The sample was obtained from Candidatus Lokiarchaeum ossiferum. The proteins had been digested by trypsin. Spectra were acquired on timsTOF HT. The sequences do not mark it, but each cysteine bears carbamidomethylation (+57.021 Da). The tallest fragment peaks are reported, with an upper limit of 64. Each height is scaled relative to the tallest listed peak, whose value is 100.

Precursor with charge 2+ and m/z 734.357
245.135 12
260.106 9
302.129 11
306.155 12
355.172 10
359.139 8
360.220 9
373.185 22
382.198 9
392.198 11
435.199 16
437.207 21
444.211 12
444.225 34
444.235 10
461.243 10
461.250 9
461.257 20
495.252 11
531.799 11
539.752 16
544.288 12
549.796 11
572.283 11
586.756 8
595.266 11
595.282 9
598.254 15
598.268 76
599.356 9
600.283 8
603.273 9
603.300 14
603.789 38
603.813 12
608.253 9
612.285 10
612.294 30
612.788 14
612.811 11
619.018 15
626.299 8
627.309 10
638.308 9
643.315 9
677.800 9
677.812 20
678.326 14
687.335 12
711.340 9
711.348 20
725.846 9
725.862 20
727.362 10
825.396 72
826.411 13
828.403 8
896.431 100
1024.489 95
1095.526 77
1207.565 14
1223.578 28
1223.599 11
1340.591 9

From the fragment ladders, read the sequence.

The precursor sits at m/z 734.357 with charge 2+, so the neutral mass is 1466.699 Da.

Beginning at water plus a proton (19.018), read the y ions from the C-terminus:
y2 306.155: +287.137 = tentatively M + R, or T + W, order unknown
y3 435.199: +129.044 = E
y4 598.268: +163.069 = Y
y5 711.348: +113.080 = L/I
y6 825.396: +114.048 = N
y7 896.431: +71.035 = A
y8 1024.489: +128.058 = Q
y9 1095.526: +71.037 = A
y10 1223.578: +128.052 = Q
Last y ion to whole peptide (MH+): 244.13 = tentatively F + P, or L/I + M, order unknown

In the b series, reading runs from the N-terminus and begins at a proton (1.007):
b2 245.135: +244.128 = tentatively F + P, or L/I + M, order unknown
b3 373.185: +128.050 = Q
b4 444.225: +71.040 = A
b5 572.283: +128.058 = Q
b6 643.315: +71.032 = A

These singly charged ions give only part of the sequence: [244.128]QAQANLYE[287.137]. L stands for leucine or isoleucine, which have the same mass.

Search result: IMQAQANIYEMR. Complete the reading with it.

IM accounts for the 244.128 gap (calc. 244.125).
MR accounts for the 287.137 gap (calc. 287.142).
Whole peptide: calculated 1466.701 Da, measured 1466.699.

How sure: 99%
Matched peaks: 896.431 [y7], 1024.489 [y8], 1095.526 [y9], 598.268 [y4], 825.396 [y6], 603.789 [y10-NH3^2+], 444.225 [b4], 612.294 [y10^2+], 1223.578 [y10], 373.185 [b3], 677.812 [y11^2+], 711.348 [y5], 435.199 [y3], 539.752 [y9-NH3^2+], 603.300 [y10-H2O^2+], 245.135 [b2], 544.288 [a5], 306.155 [y2], 572.283 [b5], 643.315 [b6], 725.846 [precursor-NH3^2+], 260.106 [internal-MQ], 626.299 [b6-NH3]